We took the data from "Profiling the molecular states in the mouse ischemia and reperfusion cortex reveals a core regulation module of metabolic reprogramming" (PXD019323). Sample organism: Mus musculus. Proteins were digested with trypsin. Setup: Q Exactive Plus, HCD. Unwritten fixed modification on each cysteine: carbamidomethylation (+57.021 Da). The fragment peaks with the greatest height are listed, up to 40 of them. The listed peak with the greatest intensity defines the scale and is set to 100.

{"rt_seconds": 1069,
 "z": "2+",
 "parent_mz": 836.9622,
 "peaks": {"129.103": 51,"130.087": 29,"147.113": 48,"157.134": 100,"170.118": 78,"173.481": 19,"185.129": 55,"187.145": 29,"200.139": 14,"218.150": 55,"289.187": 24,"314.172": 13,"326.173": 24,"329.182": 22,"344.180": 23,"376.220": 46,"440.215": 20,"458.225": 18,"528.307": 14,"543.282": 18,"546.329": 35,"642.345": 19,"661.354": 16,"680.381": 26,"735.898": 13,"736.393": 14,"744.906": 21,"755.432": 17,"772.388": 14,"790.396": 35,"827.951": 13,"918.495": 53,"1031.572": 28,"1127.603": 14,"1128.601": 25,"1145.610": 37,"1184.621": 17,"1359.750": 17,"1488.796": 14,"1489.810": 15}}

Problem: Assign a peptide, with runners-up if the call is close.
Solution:
1. AIEK[hydroxyisobutyryl]NLKEDGISAAK (fairly high, 90%)

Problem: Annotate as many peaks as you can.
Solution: 147.113 [y1], 218.150 [y2], 289.187 [y3], 376.220 [y4], 546.329 [y6], 661.354 [y7], 790.396 [y8], 918.495 [y9], 1031.572 [y10], 1145.610 [y11], 1359.750 [y12], 680.381 [y12(2+)], 1488.796 [y13], 744.906 [y13(2+)], 185.129 [b2], 314.172 [b3], 528.307 [b4], 642.345 [b5], 755.432 [b6], 1127.603 [b9], 1184.621 [b10], 129.103 [y1-H2O], 130.087 [y1-NH3], 200.139 [y2-H2O], 772.388 [y8-H2O], 1128.601 [y11-NH3], 735.898 [y13-H2O(2+)], 736.393 [y13-NH3(2+)], 157.134 [a2], 827.951 [precursor-H2O(2+)], 326.173 [int EK[hydroxyisobutyryl]-H2O], 329.182 [int K[hydroxyisobutyryl]N], 344.180 [int EK[hydroxyisobutyryl]], 440.215 [int EK[hydroxyisobutyryl]N-H2O], 458.225 [int EK[hydroxyisobutyryl]N], 1489.810 [y13+i]

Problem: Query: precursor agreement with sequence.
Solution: Against the calculated m/z of 836.9594, the error is +3.3 ppm.

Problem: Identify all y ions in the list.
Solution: y1, y2, y3, y4, y6, y7, y8, y9, y10, y11, y12 and y13.

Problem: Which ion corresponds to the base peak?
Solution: m/z 157.134, ion a2, the first 2 residues (AI), charge 1+, minus CO.